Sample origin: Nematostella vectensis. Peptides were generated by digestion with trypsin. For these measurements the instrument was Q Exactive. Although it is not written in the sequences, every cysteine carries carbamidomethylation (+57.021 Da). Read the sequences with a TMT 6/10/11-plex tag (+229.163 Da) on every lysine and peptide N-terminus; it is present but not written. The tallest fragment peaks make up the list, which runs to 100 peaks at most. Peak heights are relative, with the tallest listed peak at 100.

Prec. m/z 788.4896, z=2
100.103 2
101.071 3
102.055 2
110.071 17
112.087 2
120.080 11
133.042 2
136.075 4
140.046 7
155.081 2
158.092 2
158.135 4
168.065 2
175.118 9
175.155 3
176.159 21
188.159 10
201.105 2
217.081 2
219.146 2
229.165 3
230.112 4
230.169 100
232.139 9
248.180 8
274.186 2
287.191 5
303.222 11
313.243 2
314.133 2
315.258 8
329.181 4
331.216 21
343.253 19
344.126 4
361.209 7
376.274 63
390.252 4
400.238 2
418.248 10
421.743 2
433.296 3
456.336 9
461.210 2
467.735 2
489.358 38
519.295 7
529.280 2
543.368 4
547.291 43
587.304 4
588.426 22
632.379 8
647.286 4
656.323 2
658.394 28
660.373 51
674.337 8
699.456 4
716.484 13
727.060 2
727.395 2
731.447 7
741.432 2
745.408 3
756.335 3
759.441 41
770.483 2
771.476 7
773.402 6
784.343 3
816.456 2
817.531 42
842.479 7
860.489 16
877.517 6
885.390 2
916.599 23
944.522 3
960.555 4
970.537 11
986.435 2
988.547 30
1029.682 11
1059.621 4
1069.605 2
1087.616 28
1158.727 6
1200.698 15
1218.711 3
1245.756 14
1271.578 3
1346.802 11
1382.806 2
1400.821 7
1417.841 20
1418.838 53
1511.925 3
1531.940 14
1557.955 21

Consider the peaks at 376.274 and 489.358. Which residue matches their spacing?
Between the peaks lies a gap of 113.084, matching leucine or isoleucine (L/I), for which the residue mass is 113.084.

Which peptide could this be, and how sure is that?
TSELVTQVLK, almost certain, 99%

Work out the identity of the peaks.
101.07 -> immonium Q, 102.06 -> immonium E, 217.08 -> SE internal, 230.11 -> TQ internal, 230.17 -> whole tag, 303.22 -> a1, 329.18 -> VTQ internal, 331.22 -> b1, 376.27 -> y1, 390.25 -> a2, 400.24 -> b2-H2O, 418.25 -> b2, 489.36 -> y2, 519.30 -> a3, 529.28 -> b3-H2O, 547.29 -> b3, 588.43 -> y3, 632.38 -> a4, 660.37 -> b4, 699.46 -> y4-NH3, 716.48 -> y4, 731.45 -> a5, 741.43 -> b5-H2O, 759.44 -> b5, 817.53 -> y5, 842.48 -> b6-H2O, 860.49 -> b6, 916.60 -> y6, 960.56 -> a7, 970.54 -> b7-H2O, 988.55 -> b7, 1029.68 -> y7, 1059.62 -> a8, 1069.61 -> b8-H2O, 1087.62 -> b8, 1158.73 -> y8, 1200.70 -> b9, 1245.76 -> y9

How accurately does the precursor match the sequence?
The mass error is -0.2 ppm, as the calculated m/z is 788.4897.

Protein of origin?
Ribosome production factor 2 homolog (NEMVEDRAFT_v1g228910, A7RWQ0), residues 40 to 49.

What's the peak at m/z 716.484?
The ion at m/z 716.484 is y4, corresponding to the last 4 residues (QVLK), charge 1+.

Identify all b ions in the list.
b1, b2, b3, b4, b5, b6, b7, b8 and b9.